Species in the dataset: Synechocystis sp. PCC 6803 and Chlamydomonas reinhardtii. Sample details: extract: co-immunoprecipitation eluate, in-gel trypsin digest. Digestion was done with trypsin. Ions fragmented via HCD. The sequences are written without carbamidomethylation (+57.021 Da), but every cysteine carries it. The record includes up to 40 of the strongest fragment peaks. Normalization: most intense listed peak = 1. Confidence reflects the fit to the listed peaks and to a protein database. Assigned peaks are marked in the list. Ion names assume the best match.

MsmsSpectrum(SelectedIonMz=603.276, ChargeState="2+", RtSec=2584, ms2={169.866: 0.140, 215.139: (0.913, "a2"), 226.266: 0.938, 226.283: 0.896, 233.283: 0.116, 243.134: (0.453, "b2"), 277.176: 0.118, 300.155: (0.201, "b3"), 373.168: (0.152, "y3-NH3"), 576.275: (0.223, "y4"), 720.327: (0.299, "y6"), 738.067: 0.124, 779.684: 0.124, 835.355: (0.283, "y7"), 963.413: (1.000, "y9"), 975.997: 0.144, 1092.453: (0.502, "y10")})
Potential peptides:
* IEGADGSWQDK, probability 0.99
Modified residues: none | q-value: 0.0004 | Protein: 1,4-alpha-glucan branching enzyme (CHLRE_10g444700v5, A0A2K3DAR1) | Protein positions: 261-271 | Organism: Chlamydomonas reinhardtii | Neutral mass: 1204.537 Da | Order not shown by the fragments: G6-S7, W8-K11